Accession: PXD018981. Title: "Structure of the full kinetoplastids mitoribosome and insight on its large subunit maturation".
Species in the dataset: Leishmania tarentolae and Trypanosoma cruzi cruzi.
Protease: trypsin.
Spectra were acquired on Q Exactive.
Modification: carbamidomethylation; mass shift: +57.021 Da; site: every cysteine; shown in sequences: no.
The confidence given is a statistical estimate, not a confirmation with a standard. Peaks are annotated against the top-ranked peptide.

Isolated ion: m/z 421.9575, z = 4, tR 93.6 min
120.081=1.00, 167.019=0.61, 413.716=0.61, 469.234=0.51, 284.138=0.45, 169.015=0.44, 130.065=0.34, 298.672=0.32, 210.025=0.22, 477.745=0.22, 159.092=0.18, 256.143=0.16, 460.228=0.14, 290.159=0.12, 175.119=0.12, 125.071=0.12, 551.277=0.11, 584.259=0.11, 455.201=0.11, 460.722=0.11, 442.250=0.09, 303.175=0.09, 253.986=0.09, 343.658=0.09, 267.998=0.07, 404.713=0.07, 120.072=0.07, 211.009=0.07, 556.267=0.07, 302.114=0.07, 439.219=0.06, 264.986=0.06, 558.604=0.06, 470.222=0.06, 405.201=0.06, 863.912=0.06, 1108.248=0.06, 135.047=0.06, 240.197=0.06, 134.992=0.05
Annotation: 175.119 [y1]; 303.175 [y2]; 298.672 [y4^2]; 413.716 [y6^2]; 477.745 [y7^2]; 551.277 [y8^2]; 284.138 [b2]; 470.222 [b3]; 584.259 [b4]; 442.250 [y3-NH3]; 290.159 [y4-NH3^2]; 404.713 [y6-H2O^2]; 405.201 [y6-NH3^2]; 469.234 [y7-NH3^2]; 256.143 [a2]; 556.267 [a4]; 120.081 [immonium F]; 159.092 [immonium W]
Peptide candidates:
1. PWWNFQTEHRQR, probability 99%
PTMs: none | Chemical formula: C77H105N25O19 | Calculated monoisotopic mass: 1683.8019 Da | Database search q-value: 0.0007 | Measured neutral mass: 1683.801 Da | Peptide ends: one end was not made by the enzyme | Residues the ladder does not order: P1-W2, T7-E8, H9-R10